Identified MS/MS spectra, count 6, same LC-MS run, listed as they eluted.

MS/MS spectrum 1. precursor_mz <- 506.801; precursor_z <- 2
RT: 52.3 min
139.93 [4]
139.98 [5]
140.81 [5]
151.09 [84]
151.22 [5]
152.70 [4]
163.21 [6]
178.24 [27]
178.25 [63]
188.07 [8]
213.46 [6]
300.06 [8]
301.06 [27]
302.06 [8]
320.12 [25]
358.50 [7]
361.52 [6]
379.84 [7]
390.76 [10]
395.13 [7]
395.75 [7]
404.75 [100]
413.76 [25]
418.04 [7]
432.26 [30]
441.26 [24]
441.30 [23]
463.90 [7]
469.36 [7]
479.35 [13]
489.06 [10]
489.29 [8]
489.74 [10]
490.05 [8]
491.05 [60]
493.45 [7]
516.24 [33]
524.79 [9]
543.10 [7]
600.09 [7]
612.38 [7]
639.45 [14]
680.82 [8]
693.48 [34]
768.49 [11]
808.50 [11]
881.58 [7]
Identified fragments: 320.12 y2, 516.24 y4, 693.48 b6, 808.50 b7, 404.75 b7++, 479.35 b4-H2O, 395.75 b7-H2O++
Candidates, best first:
* RIKVPVDW, probability 90%
Explained intensity: 27%
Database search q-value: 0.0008

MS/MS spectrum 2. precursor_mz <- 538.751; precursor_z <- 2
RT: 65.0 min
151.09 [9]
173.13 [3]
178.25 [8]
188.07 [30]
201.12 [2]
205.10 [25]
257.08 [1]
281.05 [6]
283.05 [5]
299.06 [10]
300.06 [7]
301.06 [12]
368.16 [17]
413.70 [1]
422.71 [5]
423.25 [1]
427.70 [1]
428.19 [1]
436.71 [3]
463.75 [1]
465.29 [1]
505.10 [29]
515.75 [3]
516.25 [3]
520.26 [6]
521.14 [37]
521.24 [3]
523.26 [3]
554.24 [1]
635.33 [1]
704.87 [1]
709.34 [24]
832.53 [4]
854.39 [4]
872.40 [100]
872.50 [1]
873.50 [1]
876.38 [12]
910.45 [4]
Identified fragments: 205.10 y1, 368.16 y2, 554.24 y3, 876.38 y6, 201.12 b2, 523.26 b5, 709.34 b6, 872.40 b7, 436.71 b7++, 854.39 b7-H2O, 427.70 b7-H2O++, 428.19 b7-NH3++, 173.13 a2
Candidates, best first:
* SIGHQWYW, probability 99%
Explained intensity: 51%
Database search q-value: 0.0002

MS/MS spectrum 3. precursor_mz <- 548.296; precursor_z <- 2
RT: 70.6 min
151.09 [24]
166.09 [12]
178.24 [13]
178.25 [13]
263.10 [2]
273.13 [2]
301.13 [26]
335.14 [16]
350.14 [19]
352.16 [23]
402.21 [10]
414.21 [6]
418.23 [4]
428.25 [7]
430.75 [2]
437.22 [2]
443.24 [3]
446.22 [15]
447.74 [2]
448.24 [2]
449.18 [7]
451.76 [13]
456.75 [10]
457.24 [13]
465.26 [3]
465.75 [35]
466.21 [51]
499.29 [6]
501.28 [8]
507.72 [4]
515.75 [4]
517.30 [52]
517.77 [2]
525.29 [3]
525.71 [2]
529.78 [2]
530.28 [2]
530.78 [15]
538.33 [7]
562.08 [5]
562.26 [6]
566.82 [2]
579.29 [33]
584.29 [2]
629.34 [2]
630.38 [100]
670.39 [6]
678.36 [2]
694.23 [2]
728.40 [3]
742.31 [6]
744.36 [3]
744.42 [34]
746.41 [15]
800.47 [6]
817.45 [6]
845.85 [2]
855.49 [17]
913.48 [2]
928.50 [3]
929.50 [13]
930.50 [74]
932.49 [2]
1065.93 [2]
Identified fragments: 166.09 y1, 352.16 y2, 466.21 y3, 579.29 y4, 678.36 y5, 418.23 b4, 517.30 b5, 630.38 b6, 744.42 b7, 930.50 b8, 465.75 b8++, 449.18 y3-NH3, 562.26 y4-NH3, 499.29 b5-H2O, 913.48 b8-NH3, 456.75 b8-H2O++, 457.24 b8-NH3++, 273.13 NW-CO internal, 301.13 NW internal, 414.21 INW internal, 428.25 TVIN internal
Candidates, best first:
* KTSTVINWF, probability 99%
Explained intensity: 64%
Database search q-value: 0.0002

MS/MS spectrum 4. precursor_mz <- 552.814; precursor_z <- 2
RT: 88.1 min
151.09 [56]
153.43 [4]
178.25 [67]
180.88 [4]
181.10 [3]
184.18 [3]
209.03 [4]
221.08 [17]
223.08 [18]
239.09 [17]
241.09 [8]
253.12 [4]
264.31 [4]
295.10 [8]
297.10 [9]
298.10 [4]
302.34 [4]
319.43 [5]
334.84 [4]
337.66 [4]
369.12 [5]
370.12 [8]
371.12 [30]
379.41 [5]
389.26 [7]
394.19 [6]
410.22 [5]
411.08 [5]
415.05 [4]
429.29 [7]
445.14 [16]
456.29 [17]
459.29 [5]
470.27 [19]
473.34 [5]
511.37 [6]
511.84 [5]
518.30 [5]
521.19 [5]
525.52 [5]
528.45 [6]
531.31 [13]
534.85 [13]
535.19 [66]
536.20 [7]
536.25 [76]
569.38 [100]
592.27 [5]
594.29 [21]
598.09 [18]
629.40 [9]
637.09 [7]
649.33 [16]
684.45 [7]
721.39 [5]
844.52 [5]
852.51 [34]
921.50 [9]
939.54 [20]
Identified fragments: 253.12 y2, 536.25 y4, 649.33 y5, 456.29 b4, 569.38 b5, 852.51 b7, 939.54 b8, 470.27 b8++
Candidates, best first:
* RSLVLPWSF, probability 99%
Explained intensity: 33%
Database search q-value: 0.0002

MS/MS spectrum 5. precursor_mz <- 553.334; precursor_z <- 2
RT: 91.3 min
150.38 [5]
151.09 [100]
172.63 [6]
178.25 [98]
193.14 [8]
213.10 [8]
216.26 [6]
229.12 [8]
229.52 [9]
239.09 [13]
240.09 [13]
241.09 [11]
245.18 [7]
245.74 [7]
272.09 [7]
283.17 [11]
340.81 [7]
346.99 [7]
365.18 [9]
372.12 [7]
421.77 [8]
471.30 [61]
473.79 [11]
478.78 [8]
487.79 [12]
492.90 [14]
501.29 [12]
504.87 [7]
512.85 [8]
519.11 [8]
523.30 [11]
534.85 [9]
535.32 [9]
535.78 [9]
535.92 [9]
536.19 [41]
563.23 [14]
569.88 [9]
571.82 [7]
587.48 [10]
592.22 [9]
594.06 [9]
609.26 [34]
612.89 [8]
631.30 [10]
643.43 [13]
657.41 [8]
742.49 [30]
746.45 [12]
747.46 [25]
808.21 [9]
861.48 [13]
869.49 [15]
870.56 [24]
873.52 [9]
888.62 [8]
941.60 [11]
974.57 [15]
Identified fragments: 245.18 y2, 746.45 b6, 861.48 b7, 974.57 b8, 487.79 b8++, 478.78 b8-H2O++
Candidates, best first:
* YSLRIIDLI, probability 90%
Explained intensity: 8%
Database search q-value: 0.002
Probable second peptide in the scan: RLFLLVQAF, charge 2, m/z 553.84; its peaks: 365.18 y3, 643.43 b5, 742.49 b6, 941.60 b8

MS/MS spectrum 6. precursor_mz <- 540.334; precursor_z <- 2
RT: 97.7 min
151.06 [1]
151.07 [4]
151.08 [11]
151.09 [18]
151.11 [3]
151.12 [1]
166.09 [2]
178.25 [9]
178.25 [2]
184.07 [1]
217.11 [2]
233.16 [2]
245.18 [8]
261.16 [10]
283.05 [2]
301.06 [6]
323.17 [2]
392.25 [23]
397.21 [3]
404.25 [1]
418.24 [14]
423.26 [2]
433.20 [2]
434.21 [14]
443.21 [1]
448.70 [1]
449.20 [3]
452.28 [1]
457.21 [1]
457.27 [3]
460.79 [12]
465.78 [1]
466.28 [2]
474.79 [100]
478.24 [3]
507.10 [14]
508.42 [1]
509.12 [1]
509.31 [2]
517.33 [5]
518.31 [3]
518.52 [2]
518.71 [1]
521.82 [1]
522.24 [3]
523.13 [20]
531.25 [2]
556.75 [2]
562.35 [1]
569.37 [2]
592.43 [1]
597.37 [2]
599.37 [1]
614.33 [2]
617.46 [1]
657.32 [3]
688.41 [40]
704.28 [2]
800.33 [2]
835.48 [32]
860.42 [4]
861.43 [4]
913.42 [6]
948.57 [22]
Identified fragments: 245.18 y2, 392.25 y3, 562.35 y5, 518.31 b4, 688.41 b6, 835.48 b7, 418.24 b7++, 948.57 b8, 474.79 b8++, 465.78 b8-H2O++, 233.16 FI-CO internal, 261.16 FI internal, 466.28 b8-H2O++ isotope
Candidates, best first:
* RTFIGIFLI, probability 99%
Explained intensity: 57%
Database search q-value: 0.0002

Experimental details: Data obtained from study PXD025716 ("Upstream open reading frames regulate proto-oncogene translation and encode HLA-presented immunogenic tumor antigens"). The sample originates from Homo sapiens. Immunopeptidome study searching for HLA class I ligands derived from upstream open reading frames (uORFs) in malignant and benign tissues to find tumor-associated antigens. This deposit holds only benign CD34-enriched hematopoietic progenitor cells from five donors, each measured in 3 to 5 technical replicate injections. Sample conditions: material: CD34-enriched hematopoietic progenitor cells from mobilized blood; clinical group: benign (no hematological malignancy); extract: HLA class I peptides (W6/32 immunoaffinity); method: nano-LC-MS/MS, Orbitrap Fusion Lumos, CID, positive. No enzymatic digestion preceded the measurement of these peptides. Fragmentation type: CID.